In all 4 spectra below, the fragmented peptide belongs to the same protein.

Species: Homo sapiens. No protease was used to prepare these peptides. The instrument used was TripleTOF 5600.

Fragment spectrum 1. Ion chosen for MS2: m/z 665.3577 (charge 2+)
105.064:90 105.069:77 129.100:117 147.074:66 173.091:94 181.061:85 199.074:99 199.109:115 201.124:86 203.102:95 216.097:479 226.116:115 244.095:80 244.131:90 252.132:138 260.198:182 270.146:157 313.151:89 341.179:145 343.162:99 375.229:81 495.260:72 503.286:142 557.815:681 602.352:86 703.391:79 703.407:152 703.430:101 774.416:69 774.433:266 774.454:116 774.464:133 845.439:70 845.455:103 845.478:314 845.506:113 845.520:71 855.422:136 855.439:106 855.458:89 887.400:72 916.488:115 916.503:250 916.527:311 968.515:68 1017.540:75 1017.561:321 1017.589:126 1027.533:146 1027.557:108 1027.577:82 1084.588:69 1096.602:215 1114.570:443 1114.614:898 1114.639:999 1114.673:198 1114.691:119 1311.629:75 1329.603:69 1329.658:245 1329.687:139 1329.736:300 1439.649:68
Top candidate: SQPTAAATVQDIK 0.99
Fragment matches:
| m/z | ion |
|---|---|
| 1114.614 | y11 |
| 557.815 | y11 2+ |
| 216.097 | b2 |
| 1017.561 | y10 |
| 845.478 | y8 |
| 774.433 | y7 |
| 916.503 | y9 |
| 1096.602 | y11-H2O |
| 260.198 | y2 |
| 270.146 | internal PTA |
| 503.286 | y4 |
| 343.162 | internal VQD |
| 199.074 | b2-NH3 |
| 244.131 | internal TAA |
| 313.151 | b3 |
| 602.352 | y5 |
| 375.229 | y3 |
| 703.391 | y6 |

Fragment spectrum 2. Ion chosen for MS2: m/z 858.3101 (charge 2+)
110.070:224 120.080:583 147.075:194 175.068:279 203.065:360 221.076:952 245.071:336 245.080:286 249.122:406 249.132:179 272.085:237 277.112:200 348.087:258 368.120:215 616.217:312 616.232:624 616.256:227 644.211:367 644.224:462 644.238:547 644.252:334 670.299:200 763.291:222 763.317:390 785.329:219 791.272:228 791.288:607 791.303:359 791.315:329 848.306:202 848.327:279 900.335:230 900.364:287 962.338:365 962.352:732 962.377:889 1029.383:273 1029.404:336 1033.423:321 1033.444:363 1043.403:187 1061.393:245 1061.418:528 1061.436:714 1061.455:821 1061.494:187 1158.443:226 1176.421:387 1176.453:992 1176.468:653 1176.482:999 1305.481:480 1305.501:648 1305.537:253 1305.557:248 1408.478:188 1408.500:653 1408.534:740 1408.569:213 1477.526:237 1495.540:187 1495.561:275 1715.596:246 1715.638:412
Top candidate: FEDDHFGNVDECSSD 0.99
Fragment matches:
| m/z | ion |
|---|---|
| 1176.453 | b10 |
| 221.076 | y2 |
| 962.352 | b8 |
| 1061.436 | b9 |
| 1408.500 | b12 |
| 1305.501 | b11 |
| 616.232 | a5 |
| 120.080 | imm F |
| 644.238 | b5 |
| 249.122 | a2 |
| 203.065 | y2-H2O |
| 791.303 | b6 |
| 644.252 | b11-H2O 2+ |
| 848.327 | b7 |
| 348.087 | internal DEC |
| 1477.526 | b13-H2O |
| 1158.443 | b10-H2O |
| 110.070 | imm H |
| 368.120 | internal DDH |
| 1043.403 | b9-H2O |
| 1495.540 | b13 |

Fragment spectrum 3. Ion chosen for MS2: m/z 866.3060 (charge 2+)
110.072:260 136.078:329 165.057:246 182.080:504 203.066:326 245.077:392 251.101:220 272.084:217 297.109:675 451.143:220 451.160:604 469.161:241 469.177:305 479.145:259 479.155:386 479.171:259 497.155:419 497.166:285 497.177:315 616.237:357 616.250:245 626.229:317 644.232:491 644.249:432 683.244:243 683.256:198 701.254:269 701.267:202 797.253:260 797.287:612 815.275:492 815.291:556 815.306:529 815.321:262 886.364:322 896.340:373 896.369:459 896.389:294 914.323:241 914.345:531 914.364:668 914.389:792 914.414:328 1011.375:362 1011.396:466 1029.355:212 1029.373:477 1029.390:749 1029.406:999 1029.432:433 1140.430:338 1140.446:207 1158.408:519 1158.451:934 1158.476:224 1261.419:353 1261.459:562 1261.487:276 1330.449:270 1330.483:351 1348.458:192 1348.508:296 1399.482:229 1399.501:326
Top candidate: EDDHFGNVDECSSDY 0.99
Fragment matches:
| m/z | ion |
|---|---|
| 1158.451 | b10 |
| 1029.390 | b9 |
| 297.109 | y2 |
| 914.364 | b8 |
| 797.287 | b7-H2O |
| 1261.459 | b11 |
| 815.291 | b7 |
| 182.080 | y1 |
| 644.232 | b5 |
| 245.077 | b2 |
| 479.155 | b4-H2O |
| 896.340 | b8-H2O |
| 1011.375 | b9-H2O |
| 616.237 | a5 |
| 1140.430 | b10-H2O |
| 136.078 | imm Y |
| 886.364 | a8 |
| 626.229 | b5-H2O |
| 497.166 | b4 |
| 1330.449 | b12-H2O |
| 701.254 | b6 |
| 110.072 | imm H |
| 683.244 | b6-H2O |
| 1348.458 | b12 |

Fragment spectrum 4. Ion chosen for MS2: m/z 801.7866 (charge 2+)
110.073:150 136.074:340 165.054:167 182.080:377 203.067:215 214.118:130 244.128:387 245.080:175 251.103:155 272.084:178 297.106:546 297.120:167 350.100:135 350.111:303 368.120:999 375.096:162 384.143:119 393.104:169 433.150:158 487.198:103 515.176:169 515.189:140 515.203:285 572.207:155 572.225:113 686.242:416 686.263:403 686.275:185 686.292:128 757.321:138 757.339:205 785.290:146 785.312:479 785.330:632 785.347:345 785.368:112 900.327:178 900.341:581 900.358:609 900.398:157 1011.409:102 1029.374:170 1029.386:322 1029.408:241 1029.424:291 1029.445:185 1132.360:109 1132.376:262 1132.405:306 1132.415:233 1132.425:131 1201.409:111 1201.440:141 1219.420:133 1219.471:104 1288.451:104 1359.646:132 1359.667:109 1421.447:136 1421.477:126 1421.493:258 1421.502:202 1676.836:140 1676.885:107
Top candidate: DDHFGNVDECSSDY 0.99
Fragment matches:
| m/z | ion |
|---|---|
| 368.120 | b3 |
| 785.330 | b7 |
| 900.341 | b8 |
| 297.106 | y2 |
| 686.263 | b6 |
| 182.080 | y1 |
| 136.074 | imm Y |
| 1029.386 | b9 |
| 1132.405 | b10 |
| 350.111 | b3-H2O |
| 515.203 | b9 2+ |
| 1421.493 | b13 |
| 203.067 | a2 |
| 572.207 | b5 |
| 110.073 | imm H |
| 515.189 | b4 |
| 1219.420 | b11 |
| 214.118 | internal NV |
| 384.143 | y3 |
| 1201.409 | b11-H2O |
| 1288.451 | b12-H2O |

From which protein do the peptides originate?
Lysosome-associated membrane glycoprotein 3 (LAMP3, Q9UQV4).

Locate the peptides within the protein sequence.
SQPTAAATVQDIK (37-49), FEDDHFGNVDECSSD (365-379), EDDHFGNVDECSSDY (366-380), DDHFGNVDECSSDY (367-380).

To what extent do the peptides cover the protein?
29 out of 416 residues (7%).